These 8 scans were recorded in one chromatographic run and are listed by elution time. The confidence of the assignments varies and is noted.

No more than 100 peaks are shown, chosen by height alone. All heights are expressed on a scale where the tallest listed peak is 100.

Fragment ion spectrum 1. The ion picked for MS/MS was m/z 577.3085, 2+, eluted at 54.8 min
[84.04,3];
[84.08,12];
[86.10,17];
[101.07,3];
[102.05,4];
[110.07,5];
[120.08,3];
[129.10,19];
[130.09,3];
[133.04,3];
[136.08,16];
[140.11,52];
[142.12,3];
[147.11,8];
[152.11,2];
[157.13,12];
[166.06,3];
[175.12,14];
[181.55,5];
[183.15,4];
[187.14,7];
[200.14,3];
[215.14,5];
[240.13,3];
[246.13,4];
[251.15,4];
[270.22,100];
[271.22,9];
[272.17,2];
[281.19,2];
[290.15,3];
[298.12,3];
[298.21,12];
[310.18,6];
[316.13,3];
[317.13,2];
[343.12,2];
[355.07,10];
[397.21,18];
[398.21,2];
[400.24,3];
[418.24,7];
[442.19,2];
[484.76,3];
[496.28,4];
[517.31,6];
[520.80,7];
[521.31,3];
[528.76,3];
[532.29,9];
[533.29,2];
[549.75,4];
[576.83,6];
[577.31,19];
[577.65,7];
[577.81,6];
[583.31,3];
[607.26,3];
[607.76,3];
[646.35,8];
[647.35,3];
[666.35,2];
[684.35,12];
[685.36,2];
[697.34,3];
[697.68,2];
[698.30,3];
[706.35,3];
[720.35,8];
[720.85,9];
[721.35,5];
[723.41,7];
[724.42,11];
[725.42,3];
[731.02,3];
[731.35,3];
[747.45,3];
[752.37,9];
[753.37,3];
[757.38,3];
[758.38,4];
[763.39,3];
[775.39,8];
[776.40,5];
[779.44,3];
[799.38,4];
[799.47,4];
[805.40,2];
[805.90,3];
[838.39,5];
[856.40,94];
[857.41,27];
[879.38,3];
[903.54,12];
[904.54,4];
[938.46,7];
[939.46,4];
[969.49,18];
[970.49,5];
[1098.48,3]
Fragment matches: a2 270.22, y8 856.40, y8 iso1 857.41, y1-H2O 129.10, p++ 577.31, y3 397.21, y9 969.49, Imm-L/I 86.10, Imm-Y 136.08, b2 298.21, y6 684.35, Imm-K-NH3 84.08, a1 157.13, a2 iso1 271.22, y1 147.11, y2 310.18, p++ iso1 577.81, y9 iso1 970.49, y8-H2O 838.39, y7 799.38, y4 496.28, y1-NH3 130.09, y5 583.31, b2-NH3 281.19, y6 iso1 685.36, y3 iso1 398.21, y6-H2O 666.35
Top hit: K(+56.03)IGDTSVSYK (prob. 0.90)
Elemental formula: C51H84N12O18
Precursor error: -0.2 ppm
Matched intensity: 54%
Organism: Homo sapiens
Residues whose order the peaks leave open: none

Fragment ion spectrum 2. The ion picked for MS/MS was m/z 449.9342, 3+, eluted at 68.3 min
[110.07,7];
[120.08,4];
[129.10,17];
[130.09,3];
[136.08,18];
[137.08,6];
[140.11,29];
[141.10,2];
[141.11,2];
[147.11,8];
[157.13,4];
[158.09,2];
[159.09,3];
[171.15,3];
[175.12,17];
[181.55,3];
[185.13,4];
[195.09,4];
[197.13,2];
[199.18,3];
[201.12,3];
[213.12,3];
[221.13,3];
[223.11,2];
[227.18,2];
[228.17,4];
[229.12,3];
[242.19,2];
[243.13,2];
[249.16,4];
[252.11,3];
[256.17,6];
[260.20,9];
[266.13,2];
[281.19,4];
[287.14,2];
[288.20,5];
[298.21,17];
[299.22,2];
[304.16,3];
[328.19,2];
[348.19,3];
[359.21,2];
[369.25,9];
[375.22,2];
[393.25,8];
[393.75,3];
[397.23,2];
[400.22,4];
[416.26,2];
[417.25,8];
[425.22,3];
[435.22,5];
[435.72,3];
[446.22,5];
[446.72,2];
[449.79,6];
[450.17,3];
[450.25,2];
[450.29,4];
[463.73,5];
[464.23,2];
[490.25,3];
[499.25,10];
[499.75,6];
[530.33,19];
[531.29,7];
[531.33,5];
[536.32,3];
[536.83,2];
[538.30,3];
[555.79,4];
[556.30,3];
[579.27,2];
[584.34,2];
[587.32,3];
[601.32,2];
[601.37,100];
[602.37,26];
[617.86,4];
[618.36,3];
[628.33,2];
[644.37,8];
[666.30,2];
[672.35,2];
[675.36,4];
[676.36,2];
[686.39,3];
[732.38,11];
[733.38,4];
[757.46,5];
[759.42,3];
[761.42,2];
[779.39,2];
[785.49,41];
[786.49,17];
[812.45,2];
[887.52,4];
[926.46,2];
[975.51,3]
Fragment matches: Imm-Y 136.08, y1-H2O 129.10, y2 260.20, y1 147.11, a2 249.16, y10++ 617.86, y8 887.52, y1-NH3 130.09, y7 759.42, y9++ 536.32, y10++ iso1 618.36, y3 375.22, y9++ iso1 536.83, y2-H2O 242.19, b6 761.42
Top hit: IYK(+56.03)KGDIVDIK (prob. 0.35); IYKK(+56.03)GDIVDIK (prob. 0.05)

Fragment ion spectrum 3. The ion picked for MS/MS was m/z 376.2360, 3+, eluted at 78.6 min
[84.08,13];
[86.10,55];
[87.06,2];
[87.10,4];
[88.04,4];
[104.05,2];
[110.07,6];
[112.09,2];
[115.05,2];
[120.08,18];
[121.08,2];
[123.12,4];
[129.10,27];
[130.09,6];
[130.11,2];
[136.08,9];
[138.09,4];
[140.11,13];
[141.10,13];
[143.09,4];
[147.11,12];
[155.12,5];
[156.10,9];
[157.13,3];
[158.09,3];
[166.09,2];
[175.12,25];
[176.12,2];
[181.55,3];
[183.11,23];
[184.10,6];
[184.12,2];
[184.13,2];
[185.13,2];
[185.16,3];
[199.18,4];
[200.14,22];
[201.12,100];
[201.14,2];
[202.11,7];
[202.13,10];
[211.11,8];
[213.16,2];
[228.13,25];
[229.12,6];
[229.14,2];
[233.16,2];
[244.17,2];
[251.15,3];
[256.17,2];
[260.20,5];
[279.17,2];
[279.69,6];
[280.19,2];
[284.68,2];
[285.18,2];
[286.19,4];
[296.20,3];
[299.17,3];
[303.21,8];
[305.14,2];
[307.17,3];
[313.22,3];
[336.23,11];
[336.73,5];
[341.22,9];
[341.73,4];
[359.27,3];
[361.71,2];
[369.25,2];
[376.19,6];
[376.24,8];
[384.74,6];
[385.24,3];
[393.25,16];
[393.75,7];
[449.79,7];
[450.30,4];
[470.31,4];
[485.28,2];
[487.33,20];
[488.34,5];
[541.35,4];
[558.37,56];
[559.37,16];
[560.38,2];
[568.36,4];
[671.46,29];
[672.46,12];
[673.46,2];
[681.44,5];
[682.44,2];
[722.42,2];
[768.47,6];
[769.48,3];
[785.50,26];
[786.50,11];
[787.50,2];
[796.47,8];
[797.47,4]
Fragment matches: a2 201.12, y4 558.37, Imm-L/I 86.10, y5 671.46, y6 785.50, internal IN 228.13, y1 175.12, internal IN-CO 200.14, y3 487.33, y6++ 393.25, y4 iso1 559.37, Imm-K-NH3 84.08, y5 iso1 672.46, y6 iso1 786.50, y5++ 336.23, a2 iso1 202.13, b2-H2O 211.11, y2 303.21, p+++ 376.24, y6++ iso1 393.75, y7++ 449.79, b2 229.12, y6-NH3 768.47, y6-NH3++ 384.74, y4++ 279.69, y5++ iso1 336.73, y3 iso1 488.34, a1 88.04, y2-NH3 286.19, y4-NH3 541.35, y7++ iso1 450.30, Imm-L/I iso1 87.10, y3-NH3 470.31, y1-NH3 158.09, y6-NH3 iso1 769.48, internal LA-CO 157.13, y6-NH3++ iso1 385.24, internal K(+56.03)K 313.22, internal NLA 299.17, internal AK(+56.03) 256.17, internal LA 185.13, y6 iso2 787.50, y4 iso2 560.38, internal IN-CO iso1 201.14, internal IN iso1 229.14, y4++ iso1 280.19, y5 iso2 673.46, y3++ 244.17, Imm-N 87.06, y1 iso1 176.12, Imm-R-NH3 112.09, internal LAK(+56.03) 369.25
Top hit: DLINLAK(+56.03)KR (prob. 0.90)
Elemental formula: C50H91N15O14
Precursor error: -0.7 ppm
Matched intensity: 69%
Organism: Homo sapiens
Residues whose order the peaks leave open: D1-L2

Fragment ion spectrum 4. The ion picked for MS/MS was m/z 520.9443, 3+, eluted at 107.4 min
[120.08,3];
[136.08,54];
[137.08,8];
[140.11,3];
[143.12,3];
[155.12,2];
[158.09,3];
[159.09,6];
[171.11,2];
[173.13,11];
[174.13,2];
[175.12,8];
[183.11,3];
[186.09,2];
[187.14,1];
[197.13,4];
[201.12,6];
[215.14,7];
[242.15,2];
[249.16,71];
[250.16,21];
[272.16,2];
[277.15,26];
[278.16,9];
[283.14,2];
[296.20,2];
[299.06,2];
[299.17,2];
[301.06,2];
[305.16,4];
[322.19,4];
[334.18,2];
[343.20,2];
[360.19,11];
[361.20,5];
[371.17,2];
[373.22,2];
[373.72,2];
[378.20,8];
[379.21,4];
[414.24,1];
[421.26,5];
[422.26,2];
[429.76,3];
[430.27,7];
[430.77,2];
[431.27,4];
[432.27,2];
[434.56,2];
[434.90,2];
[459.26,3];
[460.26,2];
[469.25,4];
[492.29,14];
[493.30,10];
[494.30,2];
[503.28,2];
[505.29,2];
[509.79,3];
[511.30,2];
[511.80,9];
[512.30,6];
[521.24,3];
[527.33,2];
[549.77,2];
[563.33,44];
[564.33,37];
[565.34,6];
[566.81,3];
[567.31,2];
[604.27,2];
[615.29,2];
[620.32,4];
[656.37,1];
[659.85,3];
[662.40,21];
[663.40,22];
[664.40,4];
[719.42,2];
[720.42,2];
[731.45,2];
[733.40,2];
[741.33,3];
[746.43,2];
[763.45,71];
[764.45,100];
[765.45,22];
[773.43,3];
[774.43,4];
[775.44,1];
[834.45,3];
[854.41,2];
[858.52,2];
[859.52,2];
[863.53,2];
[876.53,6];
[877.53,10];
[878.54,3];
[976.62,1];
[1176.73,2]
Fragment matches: y1 175.12, a2 215.14, Imm-W 159.09, y5 620.32, y9++ 566.81, y7 834.45, y1-NH3 158.09, y10++ 659.85, y8++ 509.79, y6 733.40, y4 505.29, y9++ iso1 567.31
Top hit: ELWNK(+56.03)TIDAMKR (prob. 0.40)

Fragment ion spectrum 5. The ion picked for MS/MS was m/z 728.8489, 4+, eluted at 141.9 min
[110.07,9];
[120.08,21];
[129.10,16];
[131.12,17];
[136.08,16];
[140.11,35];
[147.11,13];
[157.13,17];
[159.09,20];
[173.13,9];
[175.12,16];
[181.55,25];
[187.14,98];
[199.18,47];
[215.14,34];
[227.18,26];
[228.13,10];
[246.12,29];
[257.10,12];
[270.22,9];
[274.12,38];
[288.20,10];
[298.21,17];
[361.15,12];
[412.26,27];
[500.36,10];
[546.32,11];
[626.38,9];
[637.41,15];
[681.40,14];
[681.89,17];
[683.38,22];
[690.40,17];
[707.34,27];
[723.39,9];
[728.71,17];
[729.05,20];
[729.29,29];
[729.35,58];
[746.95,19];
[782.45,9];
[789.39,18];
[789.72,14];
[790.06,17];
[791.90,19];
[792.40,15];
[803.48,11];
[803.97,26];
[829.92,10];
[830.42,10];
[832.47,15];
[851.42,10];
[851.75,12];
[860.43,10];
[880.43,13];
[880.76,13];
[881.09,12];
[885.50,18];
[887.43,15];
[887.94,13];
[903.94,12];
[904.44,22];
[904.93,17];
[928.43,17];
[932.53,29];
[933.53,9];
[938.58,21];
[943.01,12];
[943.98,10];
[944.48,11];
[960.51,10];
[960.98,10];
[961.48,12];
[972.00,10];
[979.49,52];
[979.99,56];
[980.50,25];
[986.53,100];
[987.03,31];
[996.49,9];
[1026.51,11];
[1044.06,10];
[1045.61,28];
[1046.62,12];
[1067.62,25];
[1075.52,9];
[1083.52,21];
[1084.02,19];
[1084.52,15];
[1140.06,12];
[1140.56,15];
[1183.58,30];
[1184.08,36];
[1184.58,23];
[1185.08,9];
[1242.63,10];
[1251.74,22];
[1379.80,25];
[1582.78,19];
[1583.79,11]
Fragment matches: b2 274.12, y20++ iso1 1184.08, y20++ 1183.58, a2 246.12, y20++ iso2 1184.58, y5 683.38, y15++ iso1 904.44, y18++ 1083.52, Imm-W 159.09, y13 1582.78, y13++ 791.90, y18++ iso1 1084.02, y20+++ 789.39, y15++ iso2 904.93, y20+++ iso2 790.06, y1-H2O 129.10, y19++ iso1 1140.56, y18++ iso2 1084.52, y13++ iso1 792.40, y20+++ iso1 789.72, y1 147.11, y22+++ 880.43, y22+++ iso1 880.76, y15++ 903.94, y21+++ iso1 851.75, y19++ 1140.06, b3 361.15, y22+++ iso2 881.09, y13 iso1 1583.79, y4 546.32, y14++ 860.43, y21+++ 851.42, y6 782.45, y20++ iso3 1185.08, Imm-H 110.07
Top hit: IC(+57.02)SWSLDMLSHPQDSMELVHK(+56.03)QSK (prob. 0.80)

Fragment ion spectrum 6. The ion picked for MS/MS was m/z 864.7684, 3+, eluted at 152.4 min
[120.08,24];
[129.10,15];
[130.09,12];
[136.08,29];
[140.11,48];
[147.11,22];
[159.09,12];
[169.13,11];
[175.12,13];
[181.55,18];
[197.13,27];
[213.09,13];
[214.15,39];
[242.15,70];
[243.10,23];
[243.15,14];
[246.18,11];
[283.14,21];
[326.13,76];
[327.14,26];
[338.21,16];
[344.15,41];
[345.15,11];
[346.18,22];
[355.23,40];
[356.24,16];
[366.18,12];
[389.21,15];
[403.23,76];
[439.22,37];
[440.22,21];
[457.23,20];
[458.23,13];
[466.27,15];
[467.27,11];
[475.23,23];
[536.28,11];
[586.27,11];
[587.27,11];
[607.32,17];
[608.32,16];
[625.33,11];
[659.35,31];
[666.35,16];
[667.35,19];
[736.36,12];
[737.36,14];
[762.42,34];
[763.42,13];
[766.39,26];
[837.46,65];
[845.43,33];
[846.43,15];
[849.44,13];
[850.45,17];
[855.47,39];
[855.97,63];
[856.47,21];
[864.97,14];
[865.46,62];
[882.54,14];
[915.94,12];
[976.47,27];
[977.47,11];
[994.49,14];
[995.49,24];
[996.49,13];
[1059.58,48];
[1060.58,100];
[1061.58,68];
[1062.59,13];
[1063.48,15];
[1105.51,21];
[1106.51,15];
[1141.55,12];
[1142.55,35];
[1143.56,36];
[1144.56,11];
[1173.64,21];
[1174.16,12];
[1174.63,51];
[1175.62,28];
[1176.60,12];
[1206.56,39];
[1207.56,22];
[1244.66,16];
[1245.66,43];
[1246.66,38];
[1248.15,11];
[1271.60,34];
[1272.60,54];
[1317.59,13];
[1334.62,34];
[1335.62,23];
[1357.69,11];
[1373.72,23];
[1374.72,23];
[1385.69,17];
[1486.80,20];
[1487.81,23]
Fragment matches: b3 403.23, y9 1206.56, b19-H2O++ 1143.56, y10 1334.62, b6 762.42, y6 845.43, y5 659.35, Imm-Y 136.08, y7 976.47, Imm-F 120.08, y10 iso1 1335.62, y4 475.23, y3 346.18, y9 iso1 1207.56, internal PGQ 283.14, y8 1105.51, y8 iso1 1106.51, y6 iso1 846.43, b6 iso1 763.42, y1 175.12, y10-NH3 1317.59, Imm-W 159.09, y15++ 915.94, y7 iso1 977.47, internal PGQTLQ 625.33
Top hit: FAK(+56.03)PVYPGQTLQTEMWK(+56.03)EGNR (prob. 0.90)
Elemental formula: C118H178N30O34S
Precursor error: -0.3 ppm
Matched intensity: 24%
Organism: Homo sapiens
Residues whose order the peaks leave open: F1-K3, P4-Y6, P7-L11, G19-N20

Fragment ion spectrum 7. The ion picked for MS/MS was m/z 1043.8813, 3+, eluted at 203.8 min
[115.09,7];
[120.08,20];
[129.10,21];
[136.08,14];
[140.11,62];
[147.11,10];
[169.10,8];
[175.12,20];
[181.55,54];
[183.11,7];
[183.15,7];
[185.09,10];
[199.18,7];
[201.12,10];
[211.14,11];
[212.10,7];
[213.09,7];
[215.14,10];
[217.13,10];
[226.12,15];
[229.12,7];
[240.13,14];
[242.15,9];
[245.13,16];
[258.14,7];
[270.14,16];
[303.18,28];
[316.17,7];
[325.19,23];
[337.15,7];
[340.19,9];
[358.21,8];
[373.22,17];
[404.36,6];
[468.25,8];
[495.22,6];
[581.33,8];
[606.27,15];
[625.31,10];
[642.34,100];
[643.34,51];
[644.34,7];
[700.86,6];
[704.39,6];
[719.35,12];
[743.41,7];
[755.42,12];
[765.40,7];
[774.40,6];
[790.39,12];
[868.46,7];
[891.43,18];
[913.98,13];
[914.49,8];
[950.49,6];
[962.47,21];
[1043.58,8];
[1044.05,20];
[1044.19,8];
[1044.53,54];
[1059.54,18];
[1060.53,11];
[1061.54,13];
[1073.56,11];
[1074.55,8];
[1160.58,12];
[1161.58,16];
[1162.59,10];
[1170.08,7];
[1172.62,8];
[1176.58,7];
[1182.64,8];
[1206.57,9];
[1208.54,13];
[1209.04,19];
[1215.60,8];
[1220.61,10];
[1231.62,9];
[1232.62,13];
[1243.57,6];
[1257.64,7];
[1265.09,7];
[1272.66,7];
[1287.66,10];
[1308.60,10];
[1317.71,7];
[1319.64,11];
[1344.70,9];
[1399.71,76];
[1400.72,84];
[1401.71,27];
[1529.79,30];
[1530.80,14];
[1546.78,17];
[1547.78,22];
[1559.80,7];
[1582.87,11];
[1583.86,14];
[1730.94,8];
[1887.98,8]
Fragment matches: y5 642.34, y13 iso1 1400.72, y13 1399.71, y5 iso1 643.34, y13 iso2 1401.71, y14 iso1 1547.78, Imm-F 120.08, y1 175.12, internal KPF 373.22, y14 1546.78, y10 iso1 1161.58, b3-NH3 270.14, b14 1583.86, internal PAA 240.13, y11 iso1 1232.62, y6 755.42, y10 1160.58, y9 1073.56, y10 iso2 1162.59, y5-NH3 625.31, y11 1231.62, internal PLE 340.19, internal FLP 358.21, internal PLEQL 581.33, b15 1730.94, b16++ 914.49, internal PLEQ 468.25, y5 iso2 644.34
Top hit: GTKPFK(+57.02)PLEQLMGVFPAASGNFLPPSWR (prob. 0.25); GTKPFKPLEQLM(+57.02)GVFPAASGNFLPPSWR (prob. 0.05)

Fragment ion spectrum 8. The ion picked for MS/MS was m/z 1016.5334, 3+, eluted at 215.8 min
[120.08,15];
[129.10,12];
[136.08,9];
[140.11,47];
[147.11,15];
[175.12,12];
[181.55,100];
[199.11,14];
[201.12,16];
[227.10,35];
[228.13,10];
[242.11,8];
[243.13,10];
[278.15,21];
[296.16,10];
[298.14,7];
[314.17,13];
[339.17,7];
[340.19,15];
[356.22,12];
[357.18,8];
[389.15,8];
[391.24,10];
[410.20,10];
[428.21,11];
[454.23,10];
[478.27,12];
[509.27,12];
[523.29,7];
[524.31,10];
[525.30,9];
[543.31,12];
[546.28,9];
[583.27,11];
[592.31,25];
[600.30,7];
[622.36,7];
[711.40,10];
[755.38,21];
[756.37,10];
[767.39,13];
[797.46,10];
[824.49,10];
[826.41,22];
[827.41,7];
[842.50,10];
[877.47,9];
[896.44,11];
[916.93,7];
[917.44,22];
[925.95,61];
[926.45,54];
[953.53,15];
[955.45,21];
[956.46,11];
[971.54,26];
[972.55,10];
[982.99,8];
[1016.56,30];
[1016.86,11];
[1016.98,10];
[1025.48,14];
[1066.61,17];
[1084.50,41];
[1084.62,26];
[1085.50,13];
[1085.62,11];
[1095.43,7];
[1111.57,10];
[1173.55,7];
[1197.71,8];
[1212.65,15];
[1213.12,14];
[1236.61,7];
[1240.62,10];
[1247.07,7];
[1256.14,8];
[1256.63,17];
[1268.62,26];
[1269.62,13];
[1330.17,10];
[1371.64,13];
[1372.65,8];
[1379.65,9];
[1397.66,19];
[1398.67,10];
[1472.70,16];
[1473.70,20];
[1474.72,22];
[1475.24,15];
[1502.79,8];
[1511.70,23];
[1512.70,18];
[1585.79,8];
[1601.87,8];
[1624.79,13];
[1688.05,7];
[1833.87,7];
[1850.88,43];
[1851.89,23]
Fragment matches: y15++ 925.95, y15++ iso1 926.45, y15 1850.88, y9 1084.50, internal PE 227.10, b9 971.54, y10 1268.62, b10 1084.62, y5 592.31, y12 1511.70, y15 iso1 1851.89, y7 826.41, y15-NH3++ 917.44, y8 955.45, y6 755.38, y2 278.15, y11 1397.66, y12 iso1 1512.70, b10-H2O 1066.61, internal TV 201.12, b9-H2O 953.53, y1 147.11, internal IPE 340.19, internal PE-CO 199.11, y10 iso1 1269.62, y9 iso1 1085.50, internal EK(+56.03) 314.17, internal PELNEK(+56.03) 767.39, y13 1624.79, y4 478.27, y1-H2O 129.10, internal LEL 356.22, b5 543.31, internal PELNE 583.27, y8 iso1 956.46, b10 iso1 1085.62, internal NEK(+56.03) 428.21, y6 iso1 756.37, y3 391.24, internal EK(+56.03)-H2O 296.16, b7-H2O 711.40, b8-H2O 824.49, internal PELN 454.23, y11 iso1 1398.67, internal NEK(+56.03)-H2O 410.20, b9 iso1 972.55, b8 842.50, internal LN 228.13, internal LE 243.13, y11-H2O 1379.65, b5-H2O 525.30, Imm-Y 136.08, b3-H2O 242.11, b11 1197.71, internal ELN 357.18, y7 iso1 827.41, y15-NH3 1833.87, internal ELN-H2O 339.17
Top hit: ASTVK(+56.03)SVLELIPELNEK(+56.03)EEAYNSLMK (prob. 0.90)
Elemental formula: C135H223N31O46S
Precursor error: -0.0 ppm
Matched intensity: 62%
Organism: Homo sapiens
Residues whose order the peaks leave open: A1-K5, S6-L8, P12-E13

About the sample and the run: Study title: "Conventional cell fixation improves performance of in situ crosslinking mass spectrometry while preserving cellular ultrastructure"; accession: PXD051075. The study covers Escherichia coli and Homo sapiens. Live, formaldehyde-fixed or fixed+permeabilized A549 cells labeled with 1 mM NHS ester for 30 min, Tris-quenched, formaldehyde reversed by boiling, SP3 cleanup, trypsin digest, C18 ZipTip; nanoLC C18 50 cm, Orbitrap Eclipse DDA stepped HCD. Experimental condition: strain: A549; material: cells; treatment: 4% formaldehyde fixation; dose: 1 mM labeling reagent; time: 30 min labeling; medium: Ham's F-12K with 10% FBS. Protease used: trypsin. Data were collected with HCD fragmentation on Orbitrap Eclipse.